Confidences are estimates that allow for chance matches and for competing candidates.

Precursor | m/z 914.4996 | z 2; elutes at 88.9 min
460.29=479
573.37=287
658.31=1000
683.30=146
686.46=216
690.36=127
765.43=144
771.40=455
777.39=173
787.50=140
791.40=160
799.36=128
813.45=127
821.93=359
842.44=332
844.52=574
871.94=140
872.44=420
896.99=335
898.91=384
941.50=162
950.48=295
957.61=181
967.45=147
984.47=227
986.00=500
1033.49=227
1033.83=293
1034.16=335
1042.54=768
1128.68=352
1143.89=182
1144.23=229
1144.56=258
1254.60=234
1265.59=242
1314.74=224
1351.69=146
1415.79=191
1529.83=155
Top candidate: NALNTGEGNLGTLLSVVR
Probability: 99%
Monoisotopic mass: 1826.9850 Da; Precursor mass error: -0.2 ppm; Share of listed intensity explained: 33%; Neutral mass: 1826.985 Da; Stretches of unproven order: N1-L3, G6-E7, G8-N9, S15-R18
Marked peaks: 460.29 (y4), 573.37 (y5), 686.46 (y6), 787.50 (y7), 844.52 (y8), 957.61 (y9), 1128.68 (y11), 1314.74 (y13), 1415.79 (y14), 1529.83 (y15), 765.43 (y15(2+)), 984.47 (b10), 813.45 (y16-NH3(2+)), 683.30 (b7-NH3), 967.45 (b10-NH3), 1351.69 (b14-NH3)

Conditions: Peptides were produced with trypsin as the protease. Fragment spectra were generated by CID and measured on LTQ Orbitrap Velos.